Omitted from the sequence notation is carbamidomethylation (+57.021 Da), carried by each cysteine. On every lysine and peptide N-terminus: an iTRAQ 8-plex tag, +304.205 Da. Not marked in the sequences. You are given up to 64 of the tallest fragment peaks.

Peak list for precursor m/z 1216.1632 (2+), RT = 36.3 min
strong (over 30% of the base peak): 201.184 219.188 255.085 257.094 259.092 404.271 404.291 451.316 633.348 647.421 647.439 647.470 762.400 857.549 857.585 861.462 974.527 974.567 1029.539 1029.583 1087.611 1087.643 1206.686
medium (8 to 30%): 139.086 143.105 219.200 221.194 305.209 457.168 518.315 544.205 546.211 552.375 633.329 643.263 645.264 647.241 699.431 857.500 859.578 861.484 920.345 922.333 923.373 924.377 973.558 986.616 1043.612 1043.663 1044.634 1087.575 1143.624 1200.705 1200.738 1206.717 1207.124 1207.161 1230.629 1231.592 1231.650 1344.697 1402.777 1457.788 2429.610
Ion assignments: 451.316: y1, 552.375: y2, 699.431: y3, 857.500: y5, 1029.539: y7, 1231.592: y9, 1344.697: y10, 1457.788: y11, 518.315: b2, 633.348: b3, 762.400: b4, 861.462: b5, 974.527: b6, 1087.643: b7, 1200.705: b8, 1402.777: b10, 1207.161: prec-H2O++, 305.209: cleaved tag
Interpretation: VNDEVLLLSDGN(deam)GTFTK (very likely)
PTMs: deamidation on N12 | Molecular formula: C93[13C]14H175N25[15N]2O36 | Monoisotopic mass: 2430.3103 Da | Error: +0.6 ppm | Intensity explained: 28% | Bond coverage: 12 of 16 | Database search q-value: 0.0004 | Precursor neutral mass: 2430.312 Da | Stretches of unproven order: V1-N2, S9-D10, G11-N12, G13-T14

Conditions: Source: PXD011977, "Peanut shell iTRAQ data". Source species: Arachis hypogaea. Protein cleavage by trypsin. MS instrument: TripleTOF 5600.